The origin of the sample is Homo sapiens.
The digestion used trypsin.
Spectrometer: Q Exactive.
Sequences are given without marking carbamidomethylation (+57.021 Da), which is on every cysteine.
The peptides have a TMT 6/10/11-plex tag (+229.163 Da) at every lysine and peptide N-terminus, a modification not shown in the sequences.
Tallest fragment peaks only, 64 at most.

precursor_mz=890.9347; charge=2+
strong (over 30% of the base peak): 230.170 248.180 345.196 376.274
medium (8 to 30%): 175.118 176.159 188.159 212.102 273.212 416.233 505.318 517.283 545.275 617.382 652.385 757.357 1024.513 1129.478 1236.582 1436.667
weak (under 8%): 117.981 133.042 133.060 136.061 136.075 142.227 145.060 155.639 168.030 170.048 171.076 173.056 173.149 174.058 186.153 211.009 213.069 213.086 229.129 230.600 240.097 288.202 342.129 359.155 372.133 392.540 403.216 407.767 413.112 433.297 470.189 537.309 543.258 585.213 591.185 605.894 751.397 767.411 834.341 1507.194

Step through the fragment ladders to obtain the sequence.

The neutral mass is 1779.855 Da for the 2+ precursor at m/z 890.9347.

y-ion ladder, read starting at the C-terminus, from H2O plus a proton (19.018):
y1 376.274: +357.256 = K(+229.16)
y2 505.318: +129.044 = E
y3 652.385: +147.067 = F
y4 767.411: +115.026 = D
y6 1024.513: +257.102 = a gap (could be A + W, or C(+57.02) + P, or E + Q, in either order)
y8 1236.582: +212.069 = a gap (could be D + P, in either order)
y10 1436.667: +200.085 = a gap (could be A + E, in either order)
End of the y ladder to MH+: 344.20 = tentatively D, after taking off the terminal +229.16

b ladder (N-terminus first), start = proton (1.007):
b1 345.196: +344.189 = tentatively D, after taking off the terminal +229.16
b2 416.233: +71.037 = A
b3 545.275: +129.042 = E
b5 757.357: +212.082 = a gap (could be D + P, in either order)
b? 1129.478: +372.121 = a gap that this step does not resolve
MH+ less water exceeds the last b ion by 633.37, corresponding to a gap that this step does not resolve

Together the steps give (344.189 Da)AE(212.082 Da)(257.102 Da)DFEK, with each open stretch written as its mass.

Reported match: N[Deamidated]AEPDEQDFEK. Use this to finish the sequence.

344.189 Da is [TMT6plex]-N[Deamidated], whose residues add up to 344.190.
212.082 Da is PD, whose residues add up to 212.080.
257.102 Da is EQ, whose residues add up to 257.101.
The whole peptide comes to 1779.857 Da, against 1779.855 measured.

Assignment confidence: confident, 99%
Assigned peaks:
ion	m/z
y1	376.274
y2	505.318
y3	652.385
y4	767.411
y6	1024.513
y8	1236.582
y10	1436.667
b1	345.196
b2	416.233
b3	545.275
b5	757.357
b8	1129.478
a3	517.283
int. PD	213.086
int. EPD	342.129
int. PDEQ	470.189
int. PDEQD	585.213
whole tag	230.170